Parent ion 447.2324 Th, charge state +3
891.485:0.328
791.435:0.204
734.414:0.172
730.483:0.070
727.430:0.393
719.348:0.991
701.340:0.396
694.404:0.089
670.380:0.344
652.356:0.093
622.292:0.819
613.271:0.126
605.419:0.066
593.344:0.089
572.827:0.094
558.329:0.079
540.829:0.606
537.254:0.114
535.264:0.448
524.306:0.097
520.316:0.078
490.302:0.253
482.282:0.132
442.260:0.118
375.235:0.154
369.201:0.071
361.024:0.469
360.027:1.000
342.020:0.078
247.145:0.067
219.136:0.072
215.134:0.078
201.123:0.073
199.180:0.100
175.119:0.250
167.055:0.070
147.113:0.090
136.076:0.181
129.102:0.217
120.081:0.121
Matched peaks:
mz,ion
136.076,Imm-Y
175.119,y1
375.235,y3
490.302,b4
535.264,y4
622.292,y5
701.340,y6-H2O
719.348,y6
Candidate peptides:
  KVVYMPSC(+57.02)VTR (0.99)
Molecular formula: C58H98N16O16S2
Calculated monoisotopic mass: 1338.6788 Da
Precursor mass error: -2.6 ppm
Protein: D-lactate dehydrogenase (cytochrome) (CHLRE_06g288700v5, A8J2E9)
Protein's organism: Chlamydomonas reinhardtii
Residues whose order the peaks leave open: K1-Y4, V9-T10

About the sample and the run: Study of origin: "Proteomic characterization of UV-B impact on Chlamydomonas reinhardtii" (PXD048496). Organism(s): Chlamydomonas reinhardtii. Digest: trypsin. The experiment used Q Exactive HF as its mass spectrometer.